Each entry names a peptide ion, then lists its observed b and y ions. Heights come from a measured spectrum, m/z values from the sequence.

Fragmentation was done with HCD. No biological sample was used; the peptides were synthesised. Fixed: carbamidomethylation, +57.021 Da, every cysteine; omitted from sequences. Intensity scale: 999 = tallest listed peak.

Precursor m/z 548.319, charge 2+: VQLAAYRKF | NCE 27
'166.086': 30 (y1);
'228.134': 679 (b2);
'294.181': 20 (y2);
'341.218': 160 (b3);
'412.255': 40 (b4);
'434.756': 120 (y7²⁺);
'450.282': 30 (y3);
'465.780': 10 (b8²⁺);
'483.293': 20 (b5);
'498.785': 180 (y8²⁺);
'613.346': 100 (y4);
'684.383': 240 (y5);
'755.420': 549 (y6);
'868.504': 999 (y7);
'996.562': 20 (y8)

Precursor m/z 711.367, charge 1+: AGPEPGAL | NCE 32
'132.102': 10 (y1);
'203.139': 40 (y2);
'226.119': 260 (b3);
'260.160': 40 (y3);
'355.161': 80 (b4);
'357.213': 999 (y4);
'452.214': 40 (b5);
'509.235': 40 (b6);
'580.273': 100 (b7);
'583.309': 50 (y6);
'640.330': 10 (y7)

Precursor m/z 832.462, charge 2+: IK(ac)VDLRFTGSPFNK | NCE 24
'147.113': 200 (y1);
'261.156': 260 (y2);
'284.197': 509 (b2);
'383.265': 80 (b3);
'498.292': 230 (b4);
'505.277': 639 (y4);
'580.327': 70 (b10²⁺);
'583.819': 230 (y10²⁺);
'592.309': 50 (y5);
'649.330': 160 (y6);
'690.867': 90 (y12²⁺);
'702.388': 80 (b12²⁺);
'759.409': 200 (b13²⁺);
'767.477': 80 (b6);
'775.920': 270 (y13²⁺);
'1015.594': 210 (b8);
'1072.615': 80 (b9);
'1159.647': 999 (b10);
'1166.632': 320 (y10);
'1281.659': 160 (y11);
'1380.727': 340 (y12);
'1403.768': 380 (b12);
'1517.811': 180 (b13)